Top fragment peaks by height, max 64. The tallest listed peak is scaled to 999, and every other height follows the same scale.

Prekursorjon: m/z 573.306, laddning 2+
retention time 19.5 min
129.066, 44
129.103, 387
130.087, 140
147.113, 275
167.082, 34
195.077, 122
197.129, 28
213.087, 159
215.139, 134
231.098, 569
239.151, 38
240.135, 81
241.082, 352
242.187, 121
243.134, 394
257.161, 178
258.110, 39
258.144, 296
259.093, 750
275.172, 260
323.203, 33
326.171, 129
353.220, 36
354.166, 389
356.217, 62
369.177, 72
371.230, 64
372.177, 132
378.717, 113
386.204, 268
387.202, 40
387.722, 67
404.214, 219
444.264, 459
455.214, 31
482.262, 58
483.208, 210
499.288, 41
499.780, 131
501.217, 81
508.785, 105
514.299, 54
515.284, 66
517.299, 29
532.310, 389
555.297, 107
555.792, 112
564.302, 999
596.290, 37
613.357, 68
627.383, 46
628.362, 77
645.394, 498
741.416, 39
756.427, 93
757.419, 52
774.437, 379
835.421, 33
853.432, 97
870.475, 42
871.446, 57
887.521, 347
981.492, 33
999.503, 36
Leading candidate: EELELKEQK
Certainty: 99%
Modified residues: none
Molecular formula: C49H84N12O19
Theoretical neutral mass: 1144.5976 Da
Explained intensity: 88%
Bonds covered: 8 of 8
Observed mass: 1144.597 Da
Assigned peaks:
129.066, 44 = n/a
129.103, 387 = y1-H2O
130.087, 140 = y1-NH3
147.113, 275 = y1
167.082, 34 = n/a
195.077, 122 = n/a
197.129, 28 = n/a
213.087, 159 = n/a
215.139, 134 = internal EL-CO
231.098, 569 = a2
239.151, 38 = n/a
240.135, 81 = n/a
241.082, 352 = b2-H2O
242.187, 121 = internal LK
243.134, 394 = internal EL
257.161, 178 = y2-H2O
258.110, 39 = internal EQ
258.144, 296 = y2-NH3
259.093, 750 = b2
275.172, 260 = y2
323.203, 33 = y5++
326.171, 129 = n/a
353.220, 36 = internal ELK-H2O
354.166, 389 = b3-H2O
356.217, 62 = internal LEL
369.177, 72 = n/a
371.230, 64 = internal ELK
372.177, 132 = b3
378.717, 113 = y6-H2O++
386.204, 268 = y3-H2O
387.202, 40 = n/a
387.722, 67 = y6++
404.214, 219 = y3
444.264, 459 = y7++
455.214, 31 = n/a
482.262, 58 = n/a
483.208, 210 = b4-H2O
499.288, 41 = internal LKEQ
499.780, 131 = y8-H2O++
501.217, 81 = b4
508.785, 105 = y8++
514.299, 54 = y4-H2O
515.284, 66 = y4-NH3
517.299, 29 = n/a
532.310, 389 = y4
555.297, 107 = n/a
555.792, 112 = n/a
564.302, 999 = p-H2O++
596.290, 37 = b5-H2O
613.357, 68 = n/a
627.383, 46 = y5-H2O
628.362, 77 = y5-NH3
645.394, 498 = y5
741.416, 39 = n/a
756.427, 93 = y6-H2O
757.419, 52 = n/a
774.437, 379 = y6
835.421, 33 = n/a
853.432, 97 = b7-H2O
870.475, 42 = n/a
871.446, 57 = b7
887.521, 347 = y7
981.492, 33 = b8-H2O
999.503, 36 = b8

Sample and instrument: Acquired with HCD fragmentation. Material: synthetic peptides.